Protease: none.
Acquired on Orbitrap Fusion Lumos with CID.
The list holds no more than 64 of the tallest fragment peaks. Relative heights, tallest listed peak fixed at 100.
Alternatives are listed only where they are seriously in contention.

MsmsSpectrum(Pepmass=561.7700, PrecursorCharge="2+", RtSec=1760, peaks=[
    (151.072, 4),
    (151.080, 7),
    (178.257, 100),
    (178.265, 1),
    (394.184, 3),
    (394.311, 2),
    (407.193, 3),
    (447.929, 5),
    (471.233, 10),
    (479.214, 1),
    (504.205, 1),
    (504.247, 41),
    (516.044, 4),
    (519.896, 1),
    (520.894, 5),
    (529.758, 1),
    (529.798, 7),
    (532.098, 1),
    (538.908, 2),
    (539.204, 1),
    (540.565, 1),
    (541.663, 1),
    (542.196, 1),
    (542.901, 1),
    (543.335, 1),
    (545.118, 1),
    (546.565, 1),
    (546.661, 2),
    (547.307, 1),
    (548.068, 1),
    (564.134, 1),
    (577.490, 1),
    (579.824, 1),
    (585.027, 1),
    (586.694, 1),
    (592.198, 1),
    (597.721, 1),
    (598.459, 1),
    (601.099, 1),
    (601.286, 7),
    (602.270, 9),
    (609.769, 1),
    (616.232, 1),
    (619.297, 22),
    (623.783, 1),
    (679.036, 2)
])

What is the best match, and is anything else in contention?
QHQPQPPQY - 99%

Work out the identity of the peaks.
- 394.184: b3
- 407.193: y3
- 471.233: b8^2
- 504.247: y4
- 601.286: b5-H2O
- 602.270: b5-NH3
- 619.297: b5

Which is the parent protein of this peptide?
GRB2-related adapter protein 2 (GRAP2, O75791), residues 199 to 207.

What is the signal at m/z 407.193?
The peak at m/z 407.193 is assigned to y3, which represents the last 3 residues (PQY), charge 1+.